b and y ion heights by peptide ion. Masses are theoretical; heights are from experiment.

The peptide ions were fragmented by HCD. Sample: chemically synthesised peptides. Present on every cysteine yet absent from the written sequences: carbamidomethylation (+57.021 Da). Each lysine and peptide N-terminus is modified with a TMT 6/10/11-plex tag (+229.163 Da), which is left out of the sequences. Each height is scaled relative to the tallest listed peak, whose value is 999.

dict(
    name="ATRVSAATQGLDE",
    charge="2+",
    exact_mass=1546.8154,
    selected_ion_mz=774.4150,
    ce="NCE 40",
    MZ=np.array([148.060, 263.087, 301.207, 402.255, 408.250, 443.769, 494.293, 558.322, 586.833, 643.375, 700.888, 815.494, 886.531, 987.578, 1115.637, 1172.658]),
    i=np.array([230, 779, 270, 130, 200, 260, 320, 779, 999, 180, 460, 110, 140, 200, 130, 370]),
    ann=["y1", "y2", "b1", "b2", "b6++", "b7++", "b8++", "b9++", "b10++", "b11++", "b12++", "b6", "b7", "b8", "b9", "b10"]
)

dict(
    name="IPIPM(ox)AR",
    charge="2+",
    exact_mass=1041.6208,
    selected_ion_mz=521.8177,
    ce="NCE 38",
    MZ=np.array([175.119, 246.156, 302.168, 343.254, 440.307, 490.244, 553.391, 700.381]),
    i=np.array([292, 85, 12, 999, 73, 61, 439, 305]),
    ann=["y1", "y2", "y5++", "b1", "b2", "y4", "b3", "y6"]
)

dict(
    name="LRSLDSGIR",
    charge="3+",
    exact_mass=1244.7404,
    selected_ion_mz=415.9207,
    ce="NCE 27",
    MZ=np.array([175.119, 216.632, 250.181, 274.145, 288.203, 293.697, 343.254, 345.224, 350.239, 407.753, 432.257, 451.269, 452.254, 479.780, 536.322, 547.283, 660.367, 747.400, 958.552]),
    i=np.array([430, 20, 170, 20, 30, 80, 50, 100, 20, 999, 799, 40, 20, 460, 260, 270, 60, 50, 60]),
    ann=["y1", "y4++", "b2++", "y5++", "y2", "b3++", "b1", "y3", "b4++", "b5++", "y4", "b6++", "y8++", "b7++", "b8++", "y5", "y6", "y7", "b7"]
)

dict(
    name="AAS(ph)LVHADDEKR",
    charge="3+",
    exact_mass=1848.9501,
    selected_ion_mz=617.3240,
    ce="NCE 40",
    MZ=np.array([175.119, 266.692, 301.207, 331.213, 372.244, 388.727, 446.240, 481.759, 532.377, 550.288, 599.823, 656.365, 661.419, 751.395, 776.446, 891.473, 962.510, 1099.569]),
    i=np.array([999, 400, 320, 529, 200, 679, 70, 130, 100, 400, 130, 60, 100, 50, 140, 90, 140, 110]),
    ann=["y1", "y2++", "b1", "y3++", "b2", "y4++", "y5++", "y6++", "y2", "y7++", "y8++", "y9++", "y3", "b5", "y4", "y5", "y6", "y7"]
)

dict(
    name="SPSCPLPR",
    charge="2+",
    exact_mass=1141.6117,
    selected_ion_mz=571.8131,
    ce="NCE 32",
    MZ=np.array([175.119, 272.172, 317.202, 321.673, 385.256, 413.716, 482.309, 501.287]),
    i=np.array([402, 391, 999, 11, 33, 87, 282, 185]),
    ann=["y1", "y2", "b1", "y5++", "y3", "y7++", "y4", "b3"]
)

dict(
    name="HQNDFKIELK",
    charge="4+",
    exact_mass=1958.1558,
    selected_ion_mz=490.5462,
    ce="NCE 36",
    MZ=np.array([184.118, 245.184, 248.147, 305.169, 362.682, 367.229, 376.276, 410.233, 436.217, 447.927, 489.360, 490.942, 495.288, 544.876, 609.331, 614.846, 618.402, 671.388, 675.924, 724.358, 731.486, 732.945, 735.909, 796.974, 871.426]),
    i=np.array([110, 10, 260, 260, 829, 709, 589, 519, 50, 30, 709, 40, 150, 500, 40, 310, 999, 30, 230, 190, 290, 140, 40, 10, 40]),
    ann=["b1++", "y2++", "b2++", "b3++", "b4++", "b1", "y1", "b6+++", "b5++", "b7+++", "y2", "b8+++", "b2", "y5++", "b3", "b6++", "y3", "b7++", "y7++", "b4", "y4", "y8++", "b8++", "y9++", "b5"]
)